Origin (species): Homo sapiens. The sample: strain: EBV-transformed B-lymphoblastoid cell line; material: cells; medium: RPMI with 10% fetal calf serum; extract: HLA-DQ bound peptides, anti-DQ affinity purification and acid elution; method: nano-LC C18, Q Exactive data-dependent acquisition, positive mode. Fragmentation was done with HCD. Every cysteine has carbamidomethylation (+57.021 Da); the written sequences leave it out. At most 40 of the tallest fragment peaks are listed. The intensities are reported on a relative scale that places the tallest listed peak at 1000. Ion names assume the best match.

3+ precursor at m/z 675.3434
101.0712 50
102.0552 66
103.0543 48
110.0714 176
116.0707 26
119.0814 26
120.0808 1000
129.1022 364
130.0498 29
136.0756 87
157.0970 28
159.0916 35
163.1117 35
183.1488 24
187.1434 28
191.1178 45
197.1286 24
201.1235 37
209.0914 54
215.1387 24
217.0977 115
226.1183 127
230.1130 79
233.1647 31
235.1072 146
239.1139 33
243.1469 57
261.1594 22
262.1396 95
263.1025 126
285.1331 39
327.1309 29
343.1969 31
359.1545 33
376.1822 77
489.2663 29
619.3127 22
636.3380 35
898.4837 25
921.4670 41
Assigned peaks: 262.1396 = y2, 376.1822 = y3, 489.2663 = y4, 636.3380 = y5, 921.4670 = y8, 263.1025 = b2, 359.1545 = y3-NH3, 619.3127 = y5-NH3, 235.1072 = a2, 129.1022 = int(GV-CO), 157.0970 = int(GV), 187.1434 = int(TI-CO), 197.1286 = int(TI-H2O), 215.1387 = int(TI), 230.1130 = int(TQ), 233.1647 = int(LF-CO), 239.1139 = int(HT), 243.1469 = int(NK), 261.1594 = int(LF), 285.1331 = int(FH), 343.1969 = int(TQL), 101.0712 = imm. Q, 102.0552 = imm. E, 110.0714 = imm. H, 120.0808 = imm. F
Candidate: FDTQLFHTIGVEFLNKD
Confidence in the match: 0.90
Calculated monoisotopic mass: 2023.0051 Da | Precursor mass error: +1.6 ppm | Explained intensity: 78% | Backbone bonds with an ion: 6 of 16 | Protein match: Ras-related protein Rab-9A (RAB9A, P51151) | Species: Homo sapiens | Measured neutral mass: 2023.008 Da